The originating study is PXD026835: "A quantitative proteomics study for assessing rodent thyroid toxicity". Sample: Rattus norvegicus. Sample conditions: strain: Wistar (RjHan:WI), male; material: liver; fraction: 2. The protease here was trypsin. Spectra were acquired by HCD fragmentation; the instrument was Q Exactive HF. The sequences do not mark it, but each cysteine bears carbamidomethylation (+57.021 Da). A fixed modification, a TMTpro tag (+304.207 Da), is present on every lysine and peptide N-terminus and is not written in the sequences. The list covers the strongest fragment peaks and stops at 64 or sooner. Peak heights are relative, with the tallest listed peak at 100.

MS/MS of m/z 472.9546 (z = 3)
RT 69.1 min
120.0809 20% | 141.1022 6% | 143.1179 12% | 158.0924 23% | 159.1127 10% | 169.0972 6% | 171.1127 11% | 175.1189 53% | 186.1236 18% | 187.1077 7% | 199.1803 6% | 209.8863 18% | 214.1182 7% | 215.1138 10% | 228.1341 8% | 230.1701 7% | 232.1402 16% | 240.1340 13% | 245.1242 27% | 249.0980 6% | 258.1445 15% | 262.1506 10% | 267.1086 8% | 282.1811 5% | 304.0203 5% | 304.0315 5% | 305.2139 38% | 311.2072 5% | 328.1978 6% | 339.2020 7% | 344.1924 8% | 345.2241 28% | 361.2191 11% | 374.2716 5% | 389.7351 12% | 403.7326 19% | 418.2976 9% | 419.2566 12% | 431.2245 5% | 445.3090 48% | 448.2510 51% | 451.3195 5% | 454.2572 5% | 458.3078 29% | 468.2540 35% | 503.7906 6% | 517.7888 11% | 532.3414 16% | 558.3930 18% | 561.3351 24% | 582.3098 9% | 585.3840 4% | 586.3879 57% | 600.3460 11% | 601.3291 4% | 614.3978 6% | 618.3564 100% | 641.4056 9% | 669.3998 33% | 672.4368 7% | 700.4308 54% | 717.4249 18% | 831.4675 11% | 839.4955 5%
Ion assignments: GL-CO internal = 143.12, y1-NH3 = 158.09, SV-CO internal = 159.11, SV-H2O internal = 169.10, GL internal = 171.11, y1 = 175.12, NV-CO internal = 186.12, SV internal = 187.11, NV internal = 214.12, IN internal = 228.13, GLS-H2O internal = 240.13, y2-NH3 = 245.12, GLS internal = 258.14, y2 = 262.15, intact tag = 305.21, y10³⁺ = 339.20, y3-NH3 = 344.19, y3 = 361.22, a1 = 374.27, y4-NH3 = 431.22, a2 = 445.31, y4 = 448.25, a3 = 558.39, y5 = 561.34, b3 = 586.39, y6-H2O = 600.35, y6-NH3 = 601.33, y6 = 618.36, a4 = 672.44, b4 = 700.43, y7 = 717.42, y8 = 831.47, b6-NH3 = 839.50
Match: PAINVGLSVSR
P(correct): 0.99
Elemental formula: C56[13C]7H110N16[15N]2O18
Calculated mass: 1415.8421 Da
Share of listed intensity explained: 65%
Backbone bonds with an ion: 9 of 10
Observed mass: 1415.842 Da
Residues the ladder does not order: A2-I3